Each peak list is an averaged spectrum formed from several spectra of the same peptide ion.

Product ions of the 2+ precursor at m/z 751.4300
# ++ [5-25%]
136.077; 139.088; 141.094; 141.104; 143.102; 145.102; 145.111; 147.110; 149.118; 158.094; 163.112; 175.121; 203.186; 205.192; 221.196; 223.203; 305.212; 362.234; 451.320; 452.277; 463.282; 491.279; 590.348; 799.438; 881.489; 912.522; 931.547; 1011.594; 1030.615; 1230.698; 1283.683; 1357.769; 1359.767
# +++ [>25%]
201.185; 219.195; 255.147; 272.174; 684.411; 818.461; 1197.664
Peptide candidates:
1. [+304.2054]-GEVLDIVAEPR - very high, 99%
Modified residues: an iTRAQ 8-plex tag on the N-terminus
Molecular formula: C59[13C]7H112N17[15N]O21
Calculated mass: 1500.8455 Da
Share of listed intensity explained: 53%
Cleavages seen: 9 of 10
Protein's organism: Escherichia coli
Residues the ladder does not order: A8-E9
Peak assignments:
158.094	y1-NH3
175.121	y1
255.147	y2-NH3
272.174	y2
305.212	tag ion
362.234	b1
463.282	a2
491.279	b2
590.348	b3
684.411	y6
799.438	y7
818.461	b5
912.522	y8
931.547	b6
1011.594	y9
1030.615	b7
1230.698	b9

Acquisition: Organism: Escherichia coli. The peptide ions were fragmented by HCD.